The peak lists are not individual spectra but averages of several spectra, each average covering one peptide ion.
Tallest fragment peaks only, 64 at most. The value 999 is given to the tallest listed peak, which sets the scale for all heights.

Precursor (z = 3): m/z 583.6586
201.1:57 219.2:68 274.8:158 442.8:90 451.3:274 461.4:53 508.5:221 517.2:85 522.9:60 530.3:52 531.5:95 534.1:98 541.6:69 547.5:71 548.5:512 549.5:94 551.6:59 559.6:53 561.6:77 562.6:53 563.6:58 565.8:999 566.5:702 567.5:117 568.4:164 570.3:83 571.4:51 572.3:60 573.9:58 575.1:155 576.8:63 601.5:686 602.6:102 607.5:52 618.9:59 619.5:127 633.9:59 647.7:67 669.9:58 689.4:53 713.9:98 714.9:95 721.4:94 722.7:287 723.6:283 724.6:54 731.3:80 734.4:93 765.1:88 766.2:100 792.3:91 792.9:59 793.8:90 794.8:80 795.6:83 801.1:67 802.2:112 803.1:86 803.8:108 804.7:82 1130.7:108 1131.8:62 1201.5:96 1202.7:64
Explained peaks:
- 451.3: y1 +K[iTRAQ8plex]
- 548.5: y2 +P
- 274.8: y2^2+
- 619.5: y3 +A
- 734.4: y4 +D
- 461.4: b1 +[iTRAQ8plex]-R
- 721.4: b3 +PY
- 442.8: b4^2+ +Y
- 508.5: b5^2+ +M
- 1130.7: b6 +D
- 565.8: b6^2+
- 1201.5: b7 +A
- 601.5: b7^2+
- 531.5: y2-NH3
- 549.5: y2 isotope
- 1131.8: b6 isotope
Hits:
1) [iTRAQ8plex]-RPYYMDAPK[iTRAQ8plex] | high, 99%
Molecular formula: C66[13C]14H125N19[15N]2O20S; Calculated monoisotopic mass: 1747.9541 Da; Share of listed intensity explained: 44%; From protein: ATP-dependent Clp protease proteolytic subunit-related protein 3, chloroplastic (CLPR3, Q8L770); Species: Arabidopsis thaliana

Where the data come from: The biological material was derived from Arabidopsis thaliana. Fragmentation by CID. Expect fragment mass errors of up to 0.5 m/z.